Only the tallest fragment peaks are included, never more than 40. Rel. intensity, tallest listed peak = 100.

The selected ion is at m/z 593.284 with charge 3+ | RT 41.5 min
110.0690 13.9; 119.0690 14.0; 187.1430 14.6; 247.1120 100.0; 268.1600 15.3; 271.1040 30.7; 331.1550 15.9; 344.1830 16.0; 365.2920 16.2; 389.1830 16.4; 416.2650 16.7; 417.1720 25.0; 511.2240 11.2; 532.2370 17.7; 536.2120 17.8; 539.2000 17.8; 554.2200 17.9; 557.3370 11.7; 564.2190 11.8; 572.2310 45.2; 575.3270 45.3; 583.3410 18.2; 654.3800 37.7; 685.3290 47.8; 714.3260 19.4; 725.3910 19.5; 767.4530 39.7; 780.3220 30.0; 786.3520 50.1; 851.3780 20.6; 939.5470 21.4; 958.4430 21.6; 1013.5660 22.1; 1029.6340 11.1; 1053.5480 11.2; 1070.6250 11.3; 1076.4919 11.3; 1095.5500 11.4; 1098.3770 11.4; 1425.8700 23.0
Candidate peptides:
* GPDFFTDVITIETADH, highly likely, 90%
Molecular formula: C80H116N18O28; Bond coverage: 5 of 15; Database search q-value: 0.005; Source protein: Major vault protein (MVP, Q14764); Protein positions: 519-534; Observed mass: 1776.830 Da
Peak annotations: [(110.0690, "imm H"), (271.1040, "y(2)"), (344.1830, "int. TIE"), (389.1830, "a(4)"), (417.1720, "b(4)"), (554.2200, "y(5)-H2O"), (572.2310, "y(5)"), (780.3220, "b(7)"), (786.3520, "y(7)"), (1095.5500, "y(10)-H2O")]

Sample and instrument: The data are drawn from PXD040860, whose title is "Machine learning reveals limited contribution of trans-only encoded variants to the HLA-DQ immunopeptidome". Species of origin: Homo sapiens. Sample details: run type: fraction series; strain: IHW09093; material: HLA-homozygous B lymphoblastoid cells; medium: RPMI with 15% fetal bovine serum and sodium pyruvate; extract: HLA-DQ-bound peptides (SPVL3 antibody affinity eluate); fraction: RP-HPLC fraction 26. Take into account that no protease digestion was applied to these peptides. What were the spectra measured on? TripleTOF 5600.